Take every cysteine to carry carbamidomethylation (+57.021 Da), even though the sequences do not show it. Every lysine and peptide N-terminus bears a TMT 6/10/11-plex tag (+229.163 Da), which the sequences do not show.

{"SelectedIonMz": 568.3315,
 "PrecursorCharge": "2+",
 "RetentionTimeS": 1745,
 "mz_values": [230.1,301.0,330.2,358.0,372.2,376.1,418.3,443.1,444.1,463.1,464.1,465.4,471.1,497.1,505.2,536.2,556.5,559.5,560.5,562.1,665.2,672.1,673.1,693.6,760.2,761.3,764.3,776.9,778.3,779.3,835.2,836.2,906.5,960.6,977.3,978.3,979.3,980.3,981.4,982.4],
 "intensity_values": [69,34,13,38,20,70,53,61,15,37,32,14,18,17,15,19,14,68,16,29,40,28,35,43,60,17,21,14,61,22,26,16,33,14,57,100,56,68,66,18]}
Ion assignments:
376.1 → y1 +K
505.2 → y2 +E
562.1 → y3 +G
764.3 → y5 +AM
835.2 → y6 +A
418.3 → y6++
301.0 → b1 +A
372.2 → b2 +A
443.1 → b3 +A
760.2 → b6 +MGE
559.5 → parent-H2O++
444.1 → b3 13C
761.3 → b6 13C
836.2 → y6 13C
Top hit: AAAMGEK
Est. probability: 99%
Molecular formula: C43[13C]8H88N10[15N]2O14S | Theoretical neutral mass: 1134.6473 Da | Share of listed intensity explained: 35% | Cleavages seen: 6 of 6 | Precursor neutral mass: 1134.648 Da | Stretches of unproven order: none

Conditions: The study's record names Homo sapiens and Mus musculus. Sample conditions: material: hippocampus; tmt channels: Ubqln2 knockout and wild type littermates mixed; method: TMT10-plex SPS-MS3, Orbitrap Fusion; fraction: 6. Protein digestion was performed with trypsin. Fragmentation type: CID. Fragments were measured at unit resolution, so match them within 0.5 m/z.